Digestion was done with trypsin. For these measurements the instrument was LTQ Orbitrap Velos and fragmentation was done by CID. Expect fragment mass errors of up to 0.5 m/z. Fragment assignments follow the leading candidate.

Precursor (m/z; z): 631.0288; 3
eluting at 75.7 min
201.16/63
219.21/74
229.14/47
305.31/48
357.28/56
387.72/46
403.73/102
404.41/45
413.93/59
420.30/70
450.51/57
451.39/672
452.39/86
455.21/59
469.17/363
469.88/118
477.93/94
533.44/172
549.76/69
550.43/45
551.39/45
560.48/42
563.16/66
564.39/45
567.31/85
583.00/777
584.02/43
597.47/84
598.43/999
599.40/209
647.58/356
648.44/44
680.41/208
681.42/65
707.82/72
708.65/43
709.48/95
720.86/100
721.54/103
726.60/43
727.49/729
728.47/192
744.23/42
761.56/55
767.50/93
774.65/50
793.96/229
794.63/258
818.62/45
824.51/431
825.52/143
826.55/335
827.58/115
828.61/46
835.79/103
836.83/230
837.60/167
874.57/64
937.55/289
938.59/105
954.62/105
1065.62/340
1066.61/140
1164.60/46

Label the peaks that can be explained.
451.39,y1
598.43,y2
727.49,y3
826.55,y4
413.93,y4++
954.62,y5
477.93,y5++
563.16,y7++
420.30,b1
567.31,b2
680.41,b3
767.50,b4
824.51,b5
937.55,b6
469.17,b6++
1065.62,b7
533.44,b7++
1164.60,b8
583.00,b8++
647.58,b9++
720.86,b10++
709.48,y3-H2O
597.47,y8-H2O++
403.73,b5-H2O++
452.39,y1 isotope
599.40,y2 isotope
681.42,b3 isotope
728.47,y3 isotope
825.52,b5 isotope
827.58,y4 isotope
938.59,b6 isotope
1066.61,b7 isotope

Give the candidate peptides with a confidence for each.
- [+304.2054]-DFLSGIQVEFK[+304.2054]: 99%

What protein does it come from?
Vacuolar protein sorting 13 homolog C (Vps13c, A0A8I5ZMR7, Rattus norvegicus), residues 3154 to 3164.

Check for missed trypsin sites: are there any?
There are none.